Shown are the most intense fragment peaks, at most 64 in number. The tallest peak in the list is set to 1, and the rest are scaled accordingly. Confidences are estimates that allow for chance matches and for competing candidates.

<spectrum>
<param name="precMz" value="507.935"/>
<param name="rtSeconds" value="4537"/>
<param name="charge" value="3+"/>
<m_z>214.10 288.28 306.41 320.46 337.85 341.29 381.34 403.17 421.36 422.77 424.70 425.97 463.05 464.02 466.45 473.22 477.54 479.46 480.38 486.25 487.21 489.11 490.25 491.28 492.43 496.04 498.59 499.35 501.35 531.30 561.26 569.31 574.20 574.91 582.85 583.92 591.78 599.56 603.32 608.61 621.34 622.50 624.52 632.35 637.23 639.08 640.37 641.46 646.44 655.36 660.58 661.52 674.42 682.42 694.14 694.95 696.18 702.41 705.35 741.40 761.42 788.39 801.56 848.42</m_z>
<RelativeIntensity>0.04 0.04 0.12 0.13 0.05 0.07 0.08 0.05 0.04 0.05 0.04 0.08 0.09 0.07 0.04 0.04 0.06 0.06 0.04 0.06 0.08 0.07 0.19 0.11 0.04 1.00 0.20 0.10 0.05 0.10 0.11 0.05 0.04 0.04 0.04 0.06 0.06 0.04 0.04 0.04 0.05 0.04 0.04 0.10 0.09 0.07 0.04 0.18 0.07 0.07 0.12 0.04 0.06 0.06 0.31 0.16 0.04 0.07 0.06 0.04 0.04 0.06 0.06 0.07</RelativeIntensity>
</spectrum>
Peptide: IVANYLSTEQDIR, probability 90%
Modifications: none; Formula: C66H108N18O23; Calculated monoisotopic mass: 1520.7835 Da; Bond coverage: 7 of 12; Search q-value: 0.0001; Measured neutral mass: 1520.783 Da; Residues whose order the peaks leave open: I1-V2, A3-Y5, S7-T8, I12-R13
Ion assignments: 288.28 y2; 403.17 y3; 531.30 y4; 660.58 y5; 848.42 y7; 655.36 y11^2; 561.26 b5; 496.04 b9^2; 381.34 y6^2 or b7^2; 661.52 y5 isotope

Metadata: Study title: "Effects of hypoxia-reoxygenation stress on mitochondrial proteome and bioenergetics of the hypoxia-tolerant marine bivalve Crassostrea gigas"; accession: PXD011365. Sample organism: Magallana gigas. Sample details: material: gill mitochondria; extract: phosphoprotein-enriched mitochondrial proteins. Proteins were cut into peptides with trypsin. Fragmented by CID. Expect fragment mass errors of up to 0.5 m/z.